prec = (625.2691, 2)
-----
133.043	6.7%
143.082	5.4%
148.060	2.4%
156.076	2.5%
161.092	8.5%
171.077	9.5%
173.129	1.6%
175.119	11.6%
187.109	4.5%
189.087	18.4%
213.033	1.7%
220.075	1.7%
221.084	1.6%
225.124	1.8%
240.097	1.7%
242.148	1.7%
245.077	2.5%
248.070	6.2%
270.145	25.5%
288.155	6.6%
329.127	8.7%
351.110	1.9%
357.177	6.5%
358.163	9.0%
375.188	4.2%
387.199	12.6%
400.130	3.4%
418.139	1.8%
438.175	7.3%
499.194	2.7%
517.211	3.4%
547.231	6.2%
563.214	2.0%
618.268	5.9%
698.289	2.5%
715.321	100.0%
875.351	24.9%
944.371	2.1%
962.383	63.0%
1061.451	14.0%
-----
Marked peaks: 175.119: y1; 387.199: y3; 547.231: y4; 618.268: y5; 715.321: y6; 358.163: y6 2+; 875.351: y7; 438.175: y7 2+; 962.383: y8; 1061.451: y9; 189.087: b2; 288.155: b3; 375.188: b4; 698.289: y6-NH3; 944.371: y8-H2O; 171.077: b2-H2O; 270.145: b3-H2O; 357.177: b4-H2O; 517.211: b5-H2O; 161.092: a2; 187.109: int. VS; 220.075: int. SC(cam)-CO; 248.070: int. SC(cam); 329.127: int. C(cam)PA; 133.043: immonium C(cam)
Assignment: STVSC(cam)PAC(cam)PDR
Probability: 0.99
Molecular formula: C48H80N16O19S2; Cleavages seen: 8 of 10; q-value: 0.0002; Protein match: DNA, SC111 (AO090701000844, Q2U7G8); Residues: 39-49; Neutral mass: 1248.524 Da; Stretches of unproven order: S1-T2, P9-D10

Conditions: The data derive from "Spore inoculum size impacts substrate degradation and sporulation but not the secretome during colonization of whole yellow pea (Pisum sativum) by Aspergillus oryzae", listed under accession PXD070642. The study's record names Lathyrus oleraceus and Aspergillus oryzae RIB40. Sample details: material: aqueous extract of colonized pea; time: 7 days; medium: whole yellow pea (solid-state fermentation). The peptides come from proteins digested with trypsin. Which instrument? Orbitrap Exploris 480.